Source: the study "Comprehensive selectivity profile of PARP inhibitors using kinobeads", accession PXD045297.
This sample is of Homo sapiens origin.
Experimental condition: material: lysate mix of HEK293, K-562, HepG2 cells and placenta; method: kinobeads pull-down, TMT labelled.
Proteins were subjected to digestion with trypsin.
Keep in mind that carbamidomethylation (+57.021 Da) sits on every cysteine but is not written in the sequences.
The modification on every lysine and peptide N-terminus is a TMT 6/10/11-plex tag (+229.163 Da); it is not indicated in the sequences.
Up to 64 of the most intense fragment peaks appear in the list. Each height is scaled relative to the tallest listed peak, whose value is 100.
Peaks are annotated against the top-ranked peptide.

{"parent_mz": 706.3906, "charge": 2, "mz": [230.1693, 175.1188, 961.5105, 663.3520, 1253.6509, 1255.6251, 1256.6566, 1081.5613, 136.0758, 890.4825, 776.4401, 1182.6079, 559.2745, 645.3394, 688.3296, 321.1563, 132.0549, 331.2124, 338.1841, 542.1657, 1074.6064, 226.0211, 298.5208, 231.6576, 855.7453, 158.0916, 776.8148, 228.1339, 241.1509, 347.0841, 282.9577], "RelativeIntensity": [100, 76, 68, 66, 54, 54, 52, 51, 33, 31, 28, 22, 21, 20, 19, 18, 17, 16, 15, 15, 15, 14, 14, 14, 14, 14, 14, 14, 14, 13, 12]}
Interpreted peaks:
175.1188 → y1
338.1841 → y2
1081.5613 → y10
331.2124 → b1
663.3520 → b5
776.4401 → b6
890.4825 → b7
961.5105 → b8
1074.6064 → b9
158.0916 → y1-NH3
321.1563 → y2-NH3
645.3394 → b5-H2O
228.1339 → internal LN
136.0758 → imm Y
230.1693 → intact tag
Candidate sequences:
1. TTGSSLNAIYR	99%
Modifications: only the fixed ones
Elemental formula: C58[13C]4H103N16[15N]O20
Calculated mass: 1410.7670 Da
Intensity explained: 61%
Cleavages seen: 7 of 10
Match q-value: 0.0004
Source protein: Ferrochelatase, mitochondrial (FECH, P22830)
Position in protein: 198-208
Order taken from the database: T2-S5